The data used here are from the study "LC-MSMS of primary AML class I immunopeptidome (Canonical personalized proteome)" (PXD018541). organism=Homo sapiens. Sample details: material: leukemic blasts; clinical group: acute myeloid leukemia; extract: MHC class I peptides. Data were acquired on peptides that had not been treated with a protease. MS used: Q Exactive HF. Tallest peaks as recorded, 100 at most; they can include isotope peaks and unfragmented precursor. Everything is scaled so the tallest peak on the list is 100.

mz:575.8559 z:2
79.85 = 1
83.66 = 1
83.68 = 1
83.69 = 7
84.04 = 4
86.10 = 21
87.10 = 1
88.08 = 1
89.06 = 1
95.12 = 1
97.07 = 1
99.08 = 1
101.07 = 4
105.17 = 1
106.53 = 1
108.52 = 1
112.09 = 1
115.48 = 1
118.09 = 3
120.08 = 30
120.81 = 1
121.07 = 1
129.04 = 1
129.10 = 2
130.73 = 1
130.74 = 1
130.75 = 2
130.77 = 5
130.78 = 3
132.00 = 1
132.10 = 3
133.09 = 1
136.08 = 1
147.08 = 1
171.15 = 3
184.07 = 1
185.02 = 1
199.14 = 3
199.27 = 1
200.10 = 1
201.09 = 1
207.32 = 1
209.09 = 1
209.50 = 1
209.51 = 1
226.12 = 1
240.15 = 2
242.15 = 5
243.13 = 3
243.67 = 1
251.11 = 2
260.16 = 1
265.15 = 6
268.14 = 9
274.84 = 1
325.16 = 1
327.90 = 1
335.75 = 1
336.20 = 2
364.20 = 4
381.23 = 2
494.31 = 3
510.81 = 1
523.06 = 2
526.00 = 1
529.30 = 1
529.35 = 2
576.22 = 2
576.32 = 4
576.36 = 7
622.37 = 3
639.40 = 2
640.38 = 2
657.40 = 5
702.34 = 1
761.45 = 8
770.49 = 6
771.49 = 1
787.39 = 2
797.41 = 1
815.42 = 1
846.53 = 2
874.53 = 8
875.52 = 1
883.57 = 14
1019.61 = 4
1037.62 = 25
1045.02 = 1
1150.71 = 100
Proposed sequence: [-17.0265]-QRILQRLQL
Confidence: very strong
Lower-ranked matches: none found
Modified residues: cyclisation to pyroglutamate on the N-terminus; Chemical formula: C51H91N17O13; Precursor error: -0.9 ppm; Share of listed intensity explained: 59%; Backbone bonds with an ion: 6 of 8; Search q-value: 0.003; Protein match: Male-specific lethal 1 homolog (MSL1, Q68DK7); Species: Homo sapiens; Measured neutral mass: 1149.697 Da; Stretches of unproven order: Q1-R2, R6-L7
Fragment annotation: precursor 1150.71 | imm. L/I 86.10 | y(7) 883.57 | b(2) 268.14 | b(6)-NH3 761.45 | b(7)-NH3 874.53 | y(6) 770.49 | y(5) 657.40 | y(2)-H2O 242.15 | a(1) 84.04 | b(3)-NH3 364.20 | b(8) 1019.61 | imm. Q 101.07 | y(2)-NH3 243.13 | y(1) 132.10 | b(4) 494.31 | b(5) 622.37 | a(2) 240.15 | b(3) 381.23 | y(5)-NH3 640.38 | b(2)-NH3 251.11 | y(4) 529.35 | y(2) 260.16 | imm. R-NH3 112.09 | y(6) isotope 771.49 | b(7)-NH3 isotope 875.52 | imm. L/I isotope 87.10